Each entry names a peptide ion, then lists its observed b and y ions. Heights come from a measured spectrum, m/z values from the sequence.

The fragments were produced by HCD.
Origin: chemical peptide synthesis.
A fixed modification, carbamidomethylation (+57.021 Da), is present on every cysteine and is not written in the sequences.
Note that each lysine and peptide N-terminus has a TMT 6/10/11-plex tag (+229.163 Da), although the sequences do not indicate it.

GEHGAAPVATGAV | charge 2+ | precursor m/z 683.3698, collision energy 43
118.086 7 y1
189.123 7 y2
246.145 1 y3
287.192 3 b1
376.698 100 b6^2
416.234 17 b2
425.224 14 b7^2
474.759 7 b8^2
475.756 2 y11^2
510.277 2 b9^2
553.293 12 b3
610.315 25 b4
681.352 40 b5
752.389 44 b6
849.442 2 b7
948.510 3 b8

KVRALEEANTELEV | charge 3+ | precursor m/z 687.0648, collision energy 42
118.086 18 y1
247.129 4 y2
294.218 4 b1^2
421.802 6 b3^2
457.321 5 b4^2
513.863 5 b5^2
578.384 28 b6^2
587.428 9 b1
642.906 75 b7^2
678.424 54 b8^2
735.446 100 b9^2
785.969 17 b10^2
850.491 24 b11^2
1284.804 3 b7

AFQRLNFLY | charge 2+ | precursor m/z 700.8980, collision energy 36
182.081 26 y1
295.165 30 y2
301.207 62 b1
366.721 51 b4^2
423.263 6 b5^2
448.276 57 b2
480.285 64 b6^2
553.819 100 b7^2
576.334 47 b3
610.361 81 b8^2
732.435 11 b4
825.462 13 y6
845.519 6 b5
953.520 17 y7
959.562 23 b6
1100.589 58 y8
1106.631 17 b7

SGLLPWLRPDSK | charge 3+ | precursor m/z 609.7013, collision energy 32
317.202 8 b1
338.197 14 y4^2
374.224 3 b2
376.276 6 y1
416.248 4 y5^2
463.308 67 y2
472.790 2 y6^2
487.308 14 b3
565.830 1 y7^2
576.858 48 b8^2
578.335 5 y3
600.392 52 b4
614.356 18 y8^2
625.385 1 b9^2
670.898 8 y9^2
675.387 64 y4
682.898 100 b10^2
697.445 1 b5
726.414 3 b11^2
755.951 17 y11^2
883.524 12 b6
1227.705 3 y8

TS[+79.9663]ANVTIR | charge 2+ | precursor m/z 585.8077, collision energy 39
175.119 100 y1
288.203 10 y2
331.218 16 b1
389.251 16 y3
488.319 9 y4
498.216 5 b2
602.362 10 y5
673.399 29 y6
683.296 15 b4
782.365 7 b5

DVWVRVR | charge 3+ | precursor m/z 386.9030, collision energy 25
175.119 28 y1
215.648 1 y3^2
265.182 3 y4^2
274.187 11 y2
345.197 59 b1
358.222 6 y5^2
407.756 100 y6^2
430.288 3 y3
443.261 27 b5^2
444.266 51 b2
492.795 8 b6^2
529.357 3 y4
630.345 27 b3
715.436 2 y5
729.413 3 b4

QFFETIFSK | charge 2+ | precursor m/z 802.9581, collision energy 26
358.229 100 b1
376.276 34 y1
463.308 56 y2
505.297 57 b2
610.376 89 y3
652.366 44 b3
723.460 32 y4
781.408 94 b4
824.508 87 y5
882.456 35 b5
953.551 49 y6
995.540 54 b6
1100.619 49 y7
1142.608 35 b7
1229.640 21 b8
1247.687 83 y8

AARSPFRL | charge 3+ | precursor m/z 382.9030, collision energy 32
132.102 7 y1
264.676 83 b3^2
266.666 26 y4^2
288.203 7 y2
301.207 37 b1
308.192 30 b4^2
372.244 52 b2
423.751 17 y7^2
430.253 33 b6^2
435.271 36 y3
532.324 100 y4
619.356 48 y5

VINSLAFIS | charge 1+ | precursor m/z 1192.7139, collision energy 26
329.239 10 b1
442.323 13 b2
556.366 12 b3
643.398 19 b4
756.482 44 b5
827.519 75 b6
864.483 1 y8
974.587 98 b7
1087.671 100 b8

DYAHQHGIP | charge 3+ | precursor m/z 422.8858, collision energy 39
116.071 100 y1
344.680 8 y6^2
345.197 56 b1
358.682 14 b4^2
422.711 17 b5^2
491.241 6 b6^2
508.260 23 b2
519.751 14 b7^2
551.294 9 y5
579.298 46 b3
688.353 13 y6
716.357 26 b4
844.415 12 b5

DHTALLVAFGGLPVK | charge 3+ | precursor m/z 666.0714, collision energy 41
241.632 1 b2^2
286.702 7 y3^2
292.156 12 b3^2
327.674 56 b4^2
345.197 3 b1
376.276 41 y1
384.216 100 b5^2
440.758 47 b6^2
475.344 15 y2
482.256 5 b2
490.292 11 b7^2
525.811 6 b8^2
572.397 79 y3
583.304 5 b3
654.341 19 b4
685.481 3 y4
742.502 4 y5
767.425 26 b5
799.524 7 y6
880.509 13 b6
946.592 3 y7
979.577 4 b7
1017.629 2 y8
1050.615 3 b8